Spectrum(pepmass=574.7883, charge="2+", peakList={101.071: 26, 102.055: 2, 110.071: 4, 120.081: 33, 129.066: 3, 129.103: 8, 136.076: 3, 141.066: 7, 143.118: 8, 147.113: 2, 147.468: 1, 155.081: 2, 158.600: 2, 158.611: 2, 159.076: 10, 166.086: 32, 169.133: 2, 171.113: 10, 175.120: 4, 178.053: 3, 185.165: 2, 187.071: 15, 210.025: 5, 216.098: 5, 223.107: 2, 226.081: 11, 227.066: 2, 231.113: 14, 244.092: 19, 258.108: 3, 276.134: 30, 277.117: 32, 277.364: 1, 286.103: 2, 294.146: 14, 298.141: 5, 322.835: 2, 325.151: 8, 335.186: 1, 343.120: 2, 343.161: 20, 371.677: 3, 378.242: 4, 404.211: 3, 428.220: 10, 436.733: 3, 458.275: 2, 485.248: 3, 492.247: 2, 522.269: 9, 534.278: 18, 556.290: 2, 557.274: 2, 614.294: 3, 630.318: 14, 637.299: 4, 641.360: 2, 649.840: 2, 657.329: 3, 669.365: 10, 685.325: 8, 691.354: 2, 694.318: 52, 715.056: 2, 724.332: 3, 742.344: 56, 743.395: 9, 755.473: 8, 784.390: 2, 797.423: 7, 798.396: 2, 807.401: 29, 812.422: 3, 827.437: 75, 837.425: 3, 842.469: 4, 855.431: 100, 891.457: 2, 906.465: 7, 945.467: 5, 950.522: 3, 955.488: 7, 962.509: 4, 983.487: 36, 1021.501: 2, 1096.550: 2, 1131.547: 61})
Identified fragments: 101.07 is immonium Q, 102.06 is immonium E, 120.08 is immonium F, 129.07 is internal AG, 143.12 is internal GL-CO, 159.08 is a2, 166.09 is y1, 171.11 is internal GL, 187.07 is b2, 258.11 is b3, 276.13 is y2-H2O, 277.12 is y2-NH3, 294.15 is y2, 343.16 is b7++, 371.68 is b8++, 428.22 is b9++, 485.25 is b5, 492.25 is b10++, 614.29 is b6, 657.33 is a7, 685.33 is b7, 724.33 is b8-H2O, 742.34 is b8, 827.44 is a9, 837.43 is b9-H2O, 855.43 is b9, 891.46 is y8, 945.47 is y9-NH3, 962.51 is y9, 983.49 is b10
Peptide call: ADAAREAGLQF (99%)
Modifications: none
Chemical formula: C49H77N15O17
Precursor mass error: -0.1 ppm
Explained intensity: 58%
Bond coverage: 8 of 10
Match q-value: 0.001
Species: Escherichia coli
Measured neutral mass: 1147.562 Da
Order not shown by the fragments: A1-D2, A4-R5

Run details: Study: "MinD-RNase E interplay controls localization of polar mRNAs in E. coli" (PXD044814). The sample was obtained from Escherichia coli. Conditions of this sample: strain: chi1488 (minicell-producing); material: minicells (cell poles); extract: anti-GFP pull-down of MS2-GFP-bound RNA, on-bead tryptic digest. Protein cleavage by trypsin. Instrument: Q Exactive Plus. Where isotope peaks gave a fragment's charge, it was converted to its singly charged m/z.